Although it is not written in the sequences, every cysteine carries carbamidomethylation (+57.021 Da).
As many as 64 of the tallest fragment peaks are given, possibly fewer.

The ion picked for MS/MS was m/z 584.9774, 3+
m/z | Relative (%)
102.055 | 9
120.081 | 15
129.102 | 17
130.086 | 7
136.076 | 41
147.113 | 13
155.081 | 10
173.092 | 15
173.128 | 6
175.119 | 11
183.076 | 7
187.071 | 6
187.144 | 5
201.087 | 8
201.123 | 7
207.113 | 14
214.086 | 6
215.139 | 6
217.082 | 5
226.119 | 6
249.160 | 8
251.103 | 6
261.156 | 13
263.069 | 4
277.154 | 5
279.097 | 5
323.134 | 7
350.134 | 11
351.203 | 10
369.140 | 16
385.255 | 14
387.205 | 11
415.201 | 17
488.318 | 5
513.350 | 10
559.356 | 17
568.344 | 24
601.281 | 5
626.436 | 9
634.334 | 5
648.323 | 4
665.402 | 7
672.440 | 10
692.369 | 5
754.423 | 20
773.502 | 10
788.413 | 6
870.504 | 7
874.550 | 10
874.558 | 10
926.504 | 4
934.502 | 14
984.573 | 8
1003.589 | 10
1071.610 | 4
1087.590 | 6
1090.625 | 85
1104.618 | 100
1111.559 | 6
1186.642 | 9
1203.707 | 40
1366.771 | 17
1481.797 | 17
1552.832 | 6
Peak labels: 175.119: y1; 385.255: y3; 513.350: y4; 626.436: y5; 773.502: y6; 874.550: y7; 1003.589: y8; 1090.625: y9; 1203.707: y10; 1366.771: y11; 1481.797: y12; 1552.832: y13; 201.087: b2; 183.076: b2-H2O; 369.140: b4-H2O; 102.055: a1; 173.092: a2; 173.128: IS-CO internal; 187.071: AD internal; 201.123: IS internal; 217.082: SE internal; 249.160: YI-CO internal; 251.103: DY-CO internal; 277.154: YI internal; 279.097: DY internal; 350.134: ADY internal; 120.081: immonium F; 136.076: immonium Y
Top hit: EAADYISETFIKPIR
ID confidence: confident
Modifications: none
Formula: C80H125N19O25
Theoretical neutral mass: 1751.9094 Da
Precursor error: +0.6 ppm
Cleavages seen: 12 of 14
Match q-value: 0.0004

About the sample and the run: The sample was taken from Nicotiana benthamiana. The sample: material: leaf nuclear fractions and isolated Cajal bodies; extract: fluorescence-activated sorted nuclei and particles, crosslink reversed; method: label-free, Orbitrap Exploris 480, top20 HCD; pooled peak list. enzyme=trypsin. Processing: isotope clusters collapsed and converted to charge 1; other peaks left as measured.